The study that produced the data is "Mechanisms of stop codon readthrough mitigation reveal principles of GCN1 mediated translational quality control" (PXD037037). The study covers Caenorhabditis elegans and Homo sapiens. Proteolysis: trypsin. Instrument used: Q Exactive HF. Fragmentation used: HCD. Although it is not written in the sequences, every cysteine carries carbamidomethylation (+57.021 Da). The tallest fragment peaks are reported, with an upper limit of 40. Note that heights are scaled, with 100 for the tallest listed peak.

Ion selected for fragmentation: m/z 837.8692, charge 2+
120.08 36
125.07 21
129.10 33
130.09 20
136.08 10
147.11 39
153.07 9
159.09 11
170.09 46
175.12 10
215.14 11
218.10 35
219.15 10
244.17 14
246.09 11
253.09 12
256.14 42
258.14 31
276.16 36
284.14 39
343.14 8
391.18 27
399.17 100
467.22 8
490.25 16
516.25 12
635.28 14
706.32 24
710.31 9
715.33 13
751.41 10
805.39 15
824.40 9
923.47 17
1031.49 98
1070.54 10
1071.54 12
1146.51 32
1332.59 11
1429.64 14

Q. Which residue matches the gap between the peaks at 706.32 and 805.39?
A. The step is 99.07; valine (V) has residue mass 99.07 and matches it.

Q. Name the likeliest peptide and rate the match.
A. NMPWDPEVANQMDK (near certain)

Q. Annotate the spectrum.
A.
399.17	int(PWD)
1031.49	y9
147.11	y1
218.10	a2
129.10	y1-18
1146.51	y10
706.32	y6
130.09	y1-17
805.39	y7
1429.64	y12
635.28	y5
715.33	y12(2+)
516.25	y9(2+)
1332.59	y11
159.09	imm(W)
246.09	b2
343.14	b3

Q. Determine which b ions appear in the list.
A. b2 and b3.

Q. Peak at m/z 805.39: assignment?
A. Peak m/z 805.39 -> y7: the last 7 residues (VANQMDK), charge 1+.

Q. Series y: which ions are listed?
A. y1, y5, y6, y7, y9, y10, y11 and y12.

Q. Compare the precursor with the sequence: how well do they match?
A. m/z calculated: 837.8662. Resulting error: +3.6 ppm.